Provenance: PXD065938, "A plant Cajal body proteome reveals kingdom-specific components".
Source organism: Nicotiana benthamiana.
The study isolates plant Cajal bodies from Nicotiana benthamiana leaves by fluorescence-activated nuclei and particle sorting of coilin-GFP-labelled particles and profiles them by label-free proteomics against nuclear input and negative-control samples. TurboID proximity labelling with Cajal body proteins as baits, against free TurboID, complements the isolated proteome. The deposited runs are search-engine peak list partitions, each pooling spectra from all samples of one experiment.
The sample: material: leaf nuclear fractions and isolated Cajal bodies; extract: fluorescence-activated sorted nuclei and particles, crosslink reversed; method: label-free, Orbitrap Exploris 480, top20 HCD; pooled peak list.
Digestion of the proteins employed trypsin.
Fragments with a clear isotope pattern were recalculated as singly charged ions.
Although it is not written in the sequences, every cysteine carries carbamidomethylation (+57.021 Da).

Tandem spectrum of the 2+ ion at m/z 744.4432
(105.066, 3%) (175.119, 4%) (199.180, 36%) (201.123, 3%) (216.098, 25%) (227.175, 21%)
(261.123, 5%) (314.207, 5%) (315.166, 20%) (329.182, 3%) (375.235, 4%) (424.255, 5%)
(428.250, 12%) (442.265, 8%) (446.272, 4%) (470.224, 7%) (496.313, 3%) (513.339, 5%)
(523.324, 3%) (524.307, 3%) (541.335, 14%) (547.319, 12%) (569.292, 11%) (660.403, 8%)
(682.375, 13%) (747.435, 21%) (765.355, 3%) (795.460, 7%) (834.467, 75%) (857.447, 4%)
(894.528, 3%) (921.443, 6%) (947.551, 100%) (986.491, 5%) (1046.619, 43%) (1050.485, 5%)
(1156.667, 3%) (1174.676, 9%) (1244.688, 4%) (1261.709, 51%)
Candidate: LISQVISSLTASLR (99%)
Calculated monoisotopic mass: 1486.8719 Da
Precursor error: -0.0 ppm
Backbone bonds with an ion: 11 of 13
Stretches of unproven order: S12-L13
Peak identities: 175.119 = y1; 199.180 = a2; 201.123 = internal-IS; 216.098 = internal-SQ; 227.175 = b2; 314.207 = b3; 315.166 = internal-SQV; 329.182 = internal-ISQ; 375.235 = y3; 424.255 = b4-18; 428.250 = internal-ISQV; 442.265 = b4; 446.272 = y4; 513.339 = a5; 523.324 = b5-18; 524.307 = b5-17; 541.335 = b5; 547.319 = y5; 660.403 = y6; 747.435 = y7; 834.467 = y8; 947.551 = y9; 1046.619 = y10; 1156.667 = y11-18; 1174.676 = y11; 1244.688 = y12-17; 1261.709 = y12